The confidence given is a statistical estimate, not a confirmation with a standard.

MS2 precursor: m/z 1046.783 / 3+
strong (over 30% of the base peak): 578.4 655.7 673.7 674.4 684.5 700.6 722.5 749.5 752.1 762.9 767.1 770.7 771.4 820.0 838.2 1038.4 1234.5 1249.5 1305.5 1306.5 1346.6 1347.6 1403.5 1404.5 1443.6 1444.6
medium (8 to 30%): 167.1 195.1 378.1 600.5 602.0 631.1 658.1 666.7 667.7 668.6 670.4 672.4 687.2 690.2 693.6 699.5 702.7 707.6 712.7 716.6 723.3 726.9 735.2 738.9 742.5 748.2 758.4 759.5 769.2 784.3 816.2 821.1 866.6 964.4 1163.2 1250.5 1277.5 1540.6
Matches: not identified
Observed mass: 3137.327 Da

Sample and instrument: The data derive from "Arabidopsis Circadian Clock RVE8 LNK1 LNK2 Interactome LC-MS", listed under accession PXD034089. The origin of the sample is Arabidopsis thaliana. Conditions of this sample: material: seedlings; medium: half-strength Murashige and Skoog agar with 1% sucrose; setting: 12 h light:12 h dark, 22 °C; treatment: RVE8-HFC bait; genotype: RVE8p::RVE8-HFC in rve8-1 mutant; time: ZT9. The peptides were measured on Orbitrap Fusion Lumos. Expect fragment mass errors of up to 0.5 m/z.